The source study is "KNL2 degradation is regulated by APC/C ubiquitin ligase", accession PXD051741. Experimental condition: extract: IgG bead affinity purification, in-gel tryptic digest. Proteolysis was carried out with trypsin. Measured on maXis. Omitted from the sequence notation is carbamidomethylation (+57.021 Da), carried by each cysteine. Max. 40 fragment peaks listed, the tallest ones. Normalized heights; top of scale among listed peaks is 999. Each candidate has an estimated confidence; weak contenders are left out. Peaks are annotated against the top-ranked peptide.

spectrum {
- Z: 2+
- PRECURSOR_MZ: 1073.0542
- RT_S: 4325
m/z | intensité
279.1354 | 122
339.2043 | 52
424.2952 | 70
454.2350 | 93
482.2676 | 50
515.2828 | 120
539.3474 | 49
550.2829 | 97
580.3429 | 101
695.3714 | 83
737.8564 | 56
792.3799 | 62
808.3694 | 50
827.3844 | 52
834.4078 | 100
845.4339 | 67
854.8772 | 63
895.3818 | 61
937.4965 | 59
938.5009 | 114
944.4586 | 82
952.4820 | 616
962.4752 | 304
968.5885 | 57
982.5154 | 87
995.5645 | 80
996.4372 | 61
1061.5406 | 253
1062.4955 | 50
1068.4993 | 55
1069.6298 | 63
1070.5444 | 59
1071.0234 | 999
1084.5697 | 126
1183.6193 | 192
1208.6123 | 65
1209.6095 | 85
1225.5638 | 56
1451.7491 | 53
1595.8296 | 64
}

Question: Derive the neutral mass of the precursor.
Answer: Multiplying (m/z − 1.00728) by 2 gives a neutral mass of 2144.094 Da.

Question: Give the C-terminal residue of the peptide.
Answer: Y (tyrosine).

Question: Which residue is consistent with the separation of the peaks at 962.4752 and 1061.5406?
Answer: It works out to 99.0654, which fits valine (V) (residue mass 99.0684).

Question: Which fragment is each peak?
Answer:
m/z 550.2829: y5
m/z 834.4078: y7 +FH
m/z 962.4752: y8 +Q
m/z 1061.5406: y9 +V
m/z 1208.6123: y10 +F
m/z 952.4820: y16(2+)
m/z 339.2043: b4
m/z 580.3429: b6 +LQ
m/z 695.3714: b7 +D
m/z 937.4965: b9 +LE
m/z 1084.5697: b10 +F
m/z 1183.6193: b11 +V
m/z 1595.8296: b14 +QFH
m/z 982.5154: b18(2+)
m/z 944.4586: y8-H2O
m/z 1209.6095: y10 M+1

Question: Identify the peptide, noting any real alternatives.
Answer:
1) AGLPLQDLEFVQFHPTGIY (high, 99%)

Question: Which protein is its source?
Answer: Succinate dehydrogenase [ubiquinone] flavoprotein subunit 1, mitochondrial (SDH1-1, O82663), residues 272 to 290 (other genes whose proteins hold it: 3).

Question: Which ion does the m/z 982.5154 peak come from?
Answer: That's b18(2+) at m/z 982.5154, in other words the first 18 residues (AGLPLQDLEFVQFHPTGI), charge 2+.